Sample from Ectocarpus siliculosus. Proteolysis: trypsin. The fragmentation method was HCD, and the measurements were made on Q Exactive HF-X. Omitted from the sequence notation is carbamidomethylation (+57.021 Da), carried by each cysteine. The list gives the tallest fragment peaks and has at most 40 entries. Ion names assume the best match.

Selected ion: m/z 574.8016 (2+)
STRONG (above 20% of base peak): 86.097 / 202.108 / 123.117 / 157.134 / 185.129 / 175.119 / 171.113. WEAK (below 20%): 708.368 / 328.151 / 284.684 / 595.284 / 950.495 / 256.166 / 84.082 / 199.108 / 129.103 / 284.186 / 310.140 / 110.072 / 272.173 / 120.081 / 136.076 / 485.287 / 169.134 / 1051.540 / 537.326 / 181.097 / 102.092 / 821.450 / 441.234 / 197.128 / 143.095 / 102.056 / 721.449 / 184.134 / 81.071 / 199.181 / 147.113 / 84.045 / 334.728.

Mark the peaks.
175.119 y1 +R, 595.284 y5, 708.368 y6 +I, 821.450 y7 +I, 950.495 y8 +E, 1051.540 y9 +T, 199.108 b2 +PT, 328.151 b3 +E, 441.234 b4 +I, 181.097 b2-H2O, 310.140 b3-H2O, 171.113 a2, 157.134 int(IA-CO), 185.129 int(IA), 84.045 imm E-H2O, 86.097 imm L/I, 102.056 imm E, 120.081 imm F

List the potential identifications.
PTEIIAFSDR, confident

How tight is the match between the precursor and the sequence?
Theoretical m/z = 574.8009, thus error = +1.1 ppm.

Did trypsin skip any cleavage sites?
None.